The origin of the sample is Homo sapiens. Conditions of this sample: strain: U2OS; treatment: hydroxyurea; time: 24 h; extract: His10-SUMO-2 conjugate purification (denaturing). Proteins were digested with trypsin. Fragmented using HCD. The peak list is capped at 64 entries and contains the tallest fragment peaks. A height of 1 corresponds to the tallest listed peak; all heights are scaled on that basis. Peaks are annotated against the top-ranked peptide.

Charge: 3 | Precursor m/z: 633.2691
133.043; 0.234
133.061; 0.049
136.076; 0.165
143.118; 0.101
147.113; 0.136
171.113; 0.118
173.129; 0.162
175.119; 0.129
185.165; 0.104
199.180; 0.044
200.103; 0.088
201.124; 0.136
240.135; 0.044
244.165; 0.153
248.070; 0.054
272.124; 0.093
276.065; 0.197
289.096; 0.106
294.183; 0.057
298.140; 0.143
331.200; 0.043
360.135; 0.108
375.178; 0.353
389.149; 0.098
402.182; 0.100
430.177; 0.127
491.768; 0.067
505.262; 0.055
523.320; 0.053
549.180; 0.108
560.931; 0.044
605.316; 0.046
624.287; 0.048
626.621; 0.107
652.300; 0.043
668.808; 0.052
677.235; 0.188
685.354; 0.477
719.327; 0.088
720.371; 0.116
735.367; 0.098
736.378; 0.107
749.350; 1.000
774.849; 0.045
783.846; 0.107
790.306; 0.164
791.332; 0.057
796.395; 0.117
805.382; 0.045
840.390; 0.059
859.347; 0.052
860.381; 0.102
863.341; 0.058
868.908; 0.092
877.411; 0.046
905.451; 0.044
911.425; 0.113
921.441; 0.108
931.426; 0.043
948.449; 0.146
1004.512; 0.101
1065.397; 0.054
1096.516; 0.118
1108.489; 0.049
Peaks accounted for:
  147.11 y1 +K
  244.17 y2 +P
  331.20 y3 +S
  505.26 y5 +SS
  652.30 y6 +M(ox)
  749.35 y7 +P
  375.18 y7++
  877.41 y8 +Q
  948.45 y9 +A
  1108.49 y10 +C(cam)
  276.07 b2 +DC(cam)
  389.15 b3 +L
  549.18 b4 +C(cam)
  677.24 b5 +Q
  685.35 y7-CH4SO
  860.38 y8-NH3
  931.43 y9-NH3
  248.07 a2
  272.12 int. SSP
  360.14 int. C(cam)AQ
  402.18 int. LC(cam)Q
  133.04 C(cam) immonium
Ranked matches:
* DC(cam)LC(cam)QLC(cam)AQPM(ox)SSSPK (prob. 99%)
Modifications: carbamidomethylation on C2, carbamidomethylation on C4, carbamidomethylation on C7 and oxidation on M11 | Molecular formula: C74H124N22O28S4 | Error: +0.9 ppm | Bond coverage: 13 of 15 | Protein: Actin-binding LIM protein 1 (ABLIM1, O14639) | Taxon: Homo sapiens | Measured neutral mass: 1896.785 Da | Order not shown by the fragments: D1-C2